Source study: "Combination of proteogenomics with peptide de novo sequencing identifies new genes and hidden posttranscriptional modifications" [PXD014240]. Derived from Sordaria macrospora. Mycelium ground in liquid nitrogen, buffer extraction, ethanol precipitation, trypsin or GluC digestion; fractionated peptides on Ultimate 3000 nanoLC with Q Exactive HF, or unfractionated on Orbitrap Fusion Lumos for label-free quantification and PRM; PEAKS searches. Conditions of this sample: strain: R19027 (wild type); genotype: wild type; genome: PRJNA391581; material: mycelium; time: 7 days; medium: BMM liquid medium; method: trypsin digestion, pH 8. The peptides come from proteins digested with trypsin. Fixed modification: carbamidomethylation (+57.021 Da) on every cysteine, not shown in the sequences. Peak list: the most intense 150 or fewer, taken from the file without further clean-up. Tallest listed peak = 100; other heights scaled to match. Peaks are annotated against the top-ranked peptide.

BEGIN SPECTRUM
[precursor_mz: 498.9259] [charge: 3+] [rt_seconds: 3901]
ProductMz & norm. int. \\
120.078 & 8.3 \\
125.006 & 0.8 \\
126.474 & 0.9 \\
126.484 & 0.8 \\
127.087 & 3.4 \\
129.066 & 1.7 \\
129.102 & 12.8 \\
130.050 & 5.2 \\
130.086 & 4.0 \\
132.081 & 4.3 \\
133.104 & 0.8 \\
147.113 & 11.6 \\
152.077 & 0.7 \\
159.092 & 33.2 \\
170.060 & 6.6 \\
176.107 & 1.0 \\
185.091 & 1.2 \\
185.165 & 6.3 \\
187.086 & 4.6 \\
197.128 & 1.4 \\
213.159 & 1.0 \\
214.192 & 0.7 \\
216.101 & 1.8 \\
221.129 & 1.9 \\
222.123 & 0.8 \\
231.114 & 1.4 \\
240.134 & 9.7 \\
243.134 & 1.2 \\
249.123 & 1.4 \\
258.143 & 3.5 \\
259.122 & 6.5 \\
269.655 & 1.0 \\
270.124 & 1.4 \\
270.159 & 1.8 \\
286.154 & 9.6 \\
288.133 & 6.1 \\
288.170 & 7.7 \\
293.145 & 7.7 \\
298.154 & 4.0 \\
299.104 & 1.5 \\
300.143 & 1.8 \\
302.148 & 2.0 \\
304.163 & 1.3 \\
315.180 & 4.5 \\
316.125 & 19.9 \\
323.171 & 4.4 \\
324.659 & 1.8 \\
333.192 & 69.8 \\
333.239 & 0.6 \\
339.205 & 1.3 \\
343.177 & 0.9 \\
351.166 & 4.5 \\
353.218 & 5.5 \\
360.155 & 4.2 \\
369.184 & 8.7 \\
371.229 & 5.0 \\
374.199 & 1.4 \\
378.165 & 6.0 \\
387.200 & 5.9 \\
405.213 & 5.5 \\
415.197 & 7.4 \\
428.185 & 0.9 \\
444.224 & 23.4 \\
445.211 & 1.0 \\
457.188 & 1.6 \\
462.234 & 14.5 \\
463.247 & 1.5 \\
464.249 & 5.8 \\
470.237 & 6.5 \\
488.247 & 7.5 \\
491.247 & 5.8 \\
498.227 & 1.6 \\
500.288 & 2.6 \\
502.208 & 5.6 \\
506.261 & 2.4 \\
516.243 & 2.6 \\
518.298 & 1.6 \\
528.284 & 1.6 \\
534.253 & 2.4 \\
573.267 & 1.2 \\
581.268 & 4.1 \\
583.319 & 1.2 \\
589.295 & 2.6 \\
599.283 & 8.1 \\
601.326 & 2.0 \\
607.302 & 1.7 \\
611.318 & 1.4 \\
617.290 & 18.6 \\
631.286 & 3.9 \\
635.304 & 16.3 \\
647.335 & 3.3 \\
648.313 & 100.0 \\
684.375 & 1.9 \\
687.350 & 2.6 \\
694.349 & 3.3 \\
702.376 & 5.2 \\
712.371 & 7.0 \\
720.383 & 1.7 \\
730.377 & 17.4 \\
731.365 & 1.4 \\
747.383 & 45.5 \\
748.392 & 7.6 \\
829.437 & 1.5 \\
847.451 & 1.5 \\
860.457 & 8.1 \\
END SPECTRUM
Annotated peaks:
147.113 y1 +K
333.192 y2 +W
462.234 y3 +E
648.313 y4 +W
324.659 y4++
747.383 y5 +V
374.199 y5++
860.457 y6 +L
258.143 b2 +EK
405.213 b3 +F
506.261 b4 +T
635.304 b5 +E
847.451 b7 +LV
129.102 y1-H2O
130.086 y1-NH3
315.180 y2-H2O
444.224 y3-H2O
445.211 y3-NH3
631.286 y4-NH3
240.134 b2-H2O
387.200 b3-H2O
488.247 b4-H2O
617.290 b5-H2O
730.377 b6-H2O
731.365 b6-NH3
829.437 b7-H2O
185.165 LV-CO internal
213.159 LV internal
221.129 FT-CO internal
231.114 FT-H2O internal
243.134 EL internal
249.123 FT internal
286.154 VW internal
360.155 FTE-H2O internal
378.165 FTE internal
415.197 VWE internal
491.247 FTEL internal
502.208 WEW internal
528.284 ELVW internal
159.092 Imm-W
748.392 y5 isotope
ID: EKFTELVWEWK, probability 0.99
Mods: none
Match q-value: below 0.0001
From protein: Valine--tRNA ligase, mitochondrial (SMACR_05409, A0A8S8ZMW2)
Location: 238-248